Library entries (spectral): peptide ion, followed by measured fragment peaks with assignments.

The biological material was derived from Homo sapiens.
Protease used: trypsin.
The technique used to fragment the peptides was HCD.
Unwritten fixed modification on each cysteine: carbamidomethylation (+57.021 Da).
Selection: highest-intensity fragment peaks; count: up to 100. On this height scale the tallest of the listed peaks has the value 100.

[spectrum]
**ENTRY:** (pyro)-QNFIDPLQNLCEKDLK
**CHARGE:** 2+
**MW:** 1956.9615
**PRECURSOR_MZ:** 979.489
mass/charge    RA             ion
101.071        3              imm. Q
110.071        4
120.081        42             imm. F
129.102        12             y1-18
130.086        7              y1-17
133.127        2
136.075        7
137.116        2
147.112        16             y1
183.149        9              internal PL-28
185.092        3              internal DP-28
185.127        5
201.123        4              internal ID-28
211.144        6              internal PL
213.086        2              internal DP
226.083        3              b2
228.170        3
229.118        2              internal ID
233.164        5
242.149        2              internal LQ
244.093        2
260.196        31             y2
262.084        2
339.202        14             internal PLQ
345.155        22             a3
373.149        45             b3
375.222        10             y3
376.185        11             internal FID
441.210        13
442.220        4
453.244        5              internal PLQN
454.231        3              internal DPLQ
458.238        24             a4
486.233        20             b4
503.319        9              y4
566.328        4              internal PLQNL
574.294        3              y9^2+
583.252        3              b5-18
584.240        3
601.260        15             b5
629.821        4
630.315        4
632.362        6              y5
646.285        3
670.348        4              y11-18^2+
670.848        9              y11-17^2+
679.358        100            y11^2+
681.353        3
698.310        10             b6
701.365        4
704.373        2
728.369        3
736.872        14             y12^2+
737.373        16             y12^2+ isotope
737.886        2
760.334        3
775.918        3
792.389        15             y6
793.922        2
866.954        3              y14^2+
867.450        3              y14^2+ isotope
873.411        3
888.398        3
894.454        2
905.472        10             y7
957.971        2
970.472        5              parent-18^2+
971.472        10
983.492        4
1001.482       3
1002.488       3              y8-17
1003.477       3
1019.514       23             y8
1080.512       3
1082.494       2
1098.520       12
1114.551       2
1129.568       4              y9-18
1130.557       10             y9-17
1131.546       6
1147.574       15             y9
1161.576       4
1166.580       6              b10
1211.613       5
1212.595       4
1213.560       6
1214.548       4
1243.626       2              y10-17
1258.623       3
1259.622       3
1260.647       8              y10
1326.635       4
1333.658       1
1340.689       6              y11-17
1357.712       48             y11
1454.725       3              y12-18
1455.709       4              y12-17
1472.741       23             y12
1698.770       8              b14
1699.777       10             b14 isotope
Estimated confidence: 99%

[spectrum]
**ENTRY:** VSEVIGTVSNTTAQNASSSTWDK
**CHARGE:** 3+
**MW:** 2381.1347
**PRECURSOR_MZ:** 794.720
mass/charge    RA             ion
113.156        3
114.387        3
120.081        10
129.066        3
129.103        12             y1-18
135.389        3
136.075        5
140.455        4
147.113        20             y1
156.368        4
157.461        4
158.092        5              internal NA-28
159.092        3              imm. W
167.332        3
169.098        7              b2-18
173.129        4              internal TV-28
175.120        5
186.087        8              internal NA
187.108        10             b2
191.806        4
201.123        7              internal TV
217.081        9              internal SE
226.118        19
233.162        4
240.134        9
243.109        6              internal QN
262.139        8              y2
275.169        6
275.832        4
276.101        7
298.110        5
298.140        41             b3-18
299.171        6
316.150        49             b3
360.139        12
372.225        100
387.224        9              a4
415.221        36             b4
429.233        12             internal SEVI
448.217        10             y3
454.970        6
487.249        6
528.300        8              b5
549.266        6              y4
636.293        7              y5
723.333        24             y6
744.324        7
777.358        7
810.362        37             y7
881.401        27             y8
995.443        39             y9
1054.443       9
1106.486       8              y10-17
1123.496       10             y10
1194.533       19             y11
1201.521       8
1295.587       7              y12
1296.587       21
1680.100       8
2124.751       8
Estimated confidence: 99%

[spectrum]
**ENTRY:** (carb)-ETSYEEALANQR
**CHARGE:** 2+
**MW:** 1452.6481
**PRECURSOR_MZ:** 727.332
mass/charge    RA             ion
129.102        17
130.086        4
136.076        23             imm. Y
145.061        6              a1
147.113        19
157.097        16
169.134        7
173.056        21             b1
175.119        16             y1
197.129        12
198.059        5
203.085        4
212.103        7
213.087        4
215.139        6
223.108        6
227.175        5
228.134        10
246.181        8
256.093        12             b2-18
259.093        5
270.181        24
274.104        8              b2
293.114        6
303.178        5              y2
311.172        13
313.150        7
315.130        4
325.114        22
325.187        6
325.224        5
334.140        5
341.219        11
343.125        21             b3-18
343.234        100
348.119        7
349.123        7
366.130        6
367.198        4
384.224        26
395.229        7
400.194        4              y3-17
408.224        6
417.220        13             y3
422.155        4              internal YEE
426.234        7
439.267        7
440.250        23
457.277        45
481.278        10
488.257        33             y4
497.271        7
506.187        9              b4-18
535.325        4
539.319        5
553.336        5
570.361        20
601.342        17             y5
614.352        4
672.379        28             y6
675.382        5
683.446        42
709.425        17
788.464        5
801.422        33             y7
912.456        5              y8-18
930.465        39             y8
1093.529       20             y9
1103.578       5
1174.615       5
1180.557       11             y10
1222.421       5
1281.606       7              y11
Estimated confidence: 99%